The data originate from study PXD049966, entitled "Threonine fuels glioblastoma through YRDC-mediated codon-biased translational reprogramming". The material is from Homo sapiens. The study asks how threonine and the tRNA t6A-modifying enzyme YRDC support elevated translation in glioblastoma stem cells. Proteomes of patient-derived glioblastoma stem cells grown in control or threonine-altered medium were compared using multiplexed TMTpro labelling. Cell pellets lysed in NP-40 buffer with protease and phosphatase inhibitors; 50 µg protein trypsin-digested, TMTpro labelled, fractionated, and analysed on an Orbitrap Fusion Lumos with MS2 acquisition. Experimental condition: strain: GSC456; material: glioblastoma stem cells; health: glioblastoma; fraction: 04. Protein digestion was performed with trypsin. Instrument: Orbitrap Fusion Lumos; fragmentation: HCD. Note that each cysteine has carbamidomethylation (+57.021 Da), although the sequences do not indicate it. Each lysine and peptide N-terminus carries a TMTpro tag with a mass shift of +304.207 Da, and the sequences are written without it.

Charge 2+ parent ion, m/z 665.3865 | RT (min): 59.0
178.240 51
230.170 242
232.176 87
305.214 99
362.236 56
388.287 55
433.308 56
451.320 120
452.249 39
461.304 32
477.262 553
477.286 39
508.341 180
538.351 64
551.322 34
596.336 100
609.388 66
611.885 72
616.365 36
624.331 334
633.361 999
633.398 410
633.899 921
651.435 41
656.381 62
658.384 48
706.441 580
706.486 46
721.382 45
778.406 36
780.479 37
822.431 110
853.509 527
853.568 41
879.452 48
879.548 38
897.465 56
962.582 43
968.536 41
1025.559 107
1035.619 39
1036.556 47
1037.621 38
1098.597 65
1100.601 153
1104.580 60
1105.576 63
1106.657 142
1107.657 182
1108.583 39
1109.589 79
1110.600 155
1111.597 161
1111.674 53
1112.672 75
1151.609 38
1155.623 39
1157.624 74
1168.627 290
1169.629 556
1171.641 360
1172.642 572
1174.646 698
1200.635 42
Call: GDFPTGK, 0.99
Modified residues: only the fixed ones | Elemental formula: C48[13C]14H98N10[15N]4O17 | Mass error: -0.1 ppm | Intensity explained: 28% | Protein's organism: Homo sapiens | Precursor neutral mass: 1328.758 Da
Fragment matches:
178.240 51 unassigned
230.170 242 unassigned
232.176 87 unassigned
305.214 99 whole tag
362.236 56 b1
388.287 55 unassigned
433.308 56 y1-H2O
451.320 120 y1
452.249 39 unassigned
461.304 32 unassigned
477.262 553 b2
477.286 39 unassigned
508.341 180 y2
538.351 64 unassigned
551.322 34 unassigned
596.336 100 a3
609.388 66 y3
611.885 72 unassigned
616.365 36 unassigned
624.331 334 b3
633.361 999 unassigned
633.398 410 unassigned
633.899 921 unassigned
651.435 41 unassigned
656.381 62 p-H2O^2
658.384 48 unassigned
706.441 580 y4
706.486 46 unassigned
721.382 45 b4
778.406 36 unassigned
780.479 37 unassigned
822.431 110 b5
853.509 527 y5
853.568 41 unassigned
879.452 48 b6
879.548 38 unassigned
897.465 56 unassigned
962.582 43 unassigned
968.536 41 y6
1025.559 107 unassigned
1035.619 39 unassigned
1036.556 47 unassigned
1037.621 38 unassigned
1098.597 65 unassigned
1100.601 153 unassigned
1104.580 60 unassigned
1105.576 63 unassigned
1106.657 142 unassigned
1107.657 182 unassigned
1108.583 39 unassigned
1109.589 79 unassigned
1110.600 155 unassigned
1111.597 161 unassigned
1111.674 53 unassigned
1112.672 75 unassigned
1151.609 38 unassigned
1155.623 39 unassigned
1157.624 74 unassigned
1168.627 290 unassigned
1169.629 556 unassigned
1171.641 360 unassigned
1172.642 572 unassigned
1174.646 698 unassigned
1200.635 42 unassigned